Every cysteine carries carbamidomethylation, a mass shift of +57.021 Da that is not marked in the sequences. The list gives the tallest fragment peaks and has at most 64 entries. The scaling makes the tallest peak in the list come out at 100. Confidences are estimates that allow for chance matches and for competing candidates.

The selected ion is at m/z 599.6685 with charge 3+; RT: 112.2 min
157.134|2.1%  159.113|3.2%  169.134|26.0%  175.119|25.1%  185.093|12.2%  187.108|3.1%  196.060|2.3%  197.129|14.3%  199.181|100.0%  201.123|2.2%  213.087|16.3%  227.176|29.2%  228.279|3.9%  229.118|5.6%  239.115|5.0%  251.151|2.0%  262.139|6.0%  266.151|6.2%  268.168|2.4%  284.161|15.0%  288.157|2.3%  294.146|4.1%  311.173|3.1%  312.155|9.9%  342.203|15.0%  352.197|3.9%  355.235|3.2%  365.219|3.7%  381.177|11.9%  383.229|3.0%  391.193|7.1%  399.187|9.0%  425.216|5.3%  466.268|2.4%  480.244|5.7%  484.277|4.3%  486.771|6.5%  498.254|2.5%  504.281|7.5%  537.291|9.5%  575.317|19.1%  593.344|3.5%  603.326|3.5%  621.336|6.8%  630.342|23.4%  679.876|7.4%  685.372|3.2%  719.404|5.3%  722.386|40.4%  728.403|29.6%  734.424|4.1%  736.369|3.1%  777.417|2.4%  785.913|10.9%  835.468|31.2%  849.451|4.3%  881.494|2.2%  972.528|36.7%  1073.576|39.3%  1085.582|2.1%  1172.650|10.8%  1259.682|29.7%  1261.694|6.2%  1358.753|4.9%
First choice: LLDPVSVTHLFALTDR 99%
Modified residues: none; Monoisotopic mass: 1795.9832 Da; Precursor error: +0.2 ppm; Protein match: Proteasome subunit alpha type (732998, Q1HPR1); Position in protein: 60-75; Taxon: Bombyx mori; Precursor neutral mass: 1795.984 Da
Peak assignments: 175.119 is y1, 391.193 is y3, 504.281 is y4, 575.317 is y5, 722.386 is y6, 835.468 is y7, 972.528 is y8, 486.771 is y8^2+, 1073.576 is y9, 537.291 is y9^2+, 1172.650 is y10, 1259.682 is y11, 630.342 is y11^2+, 1358.753 is y12, 679.876 is y12^2+, 728.403 is y13^2+, 785.913 is y14^2+, 227.176 is b2, 342.203 is b3, 621.336 is y11-H2O^2+, 719.404 is y13-H2O^2+, 199.181 is a2, 159.113 is internal-VS-CO, 169.134 is internal-PV-CO, 185.093 is internal-DP-CO, 187.108 is internal-VS, 197.129 is internal-PV, 201.123 is internal-VT, 213.087 is internal-DP, 229.118 is internal-LD, 239.115 is internal-TH, 251.151 is internal-HL, 266.151 is internal-PVS-H2O, 284.161 is internal-PVS, 288.157 is internal-SVT, 312.155 is internal-DPV, 352.197 is internal-THL, 383.229 is internal-PVSV, 399.187 is internal-DPVS, 425.216 is internal-SVTH, 484.277 is internal-PVSVT

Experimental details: Source species: Bombyx mori. Conditions of this sample: material: whole animal; time: egg, freshly laid (white); stage: egg. The proteins underwent trypsin digestion. Instrument and fragmentation method: Orbitrap Exploris 480, HCD.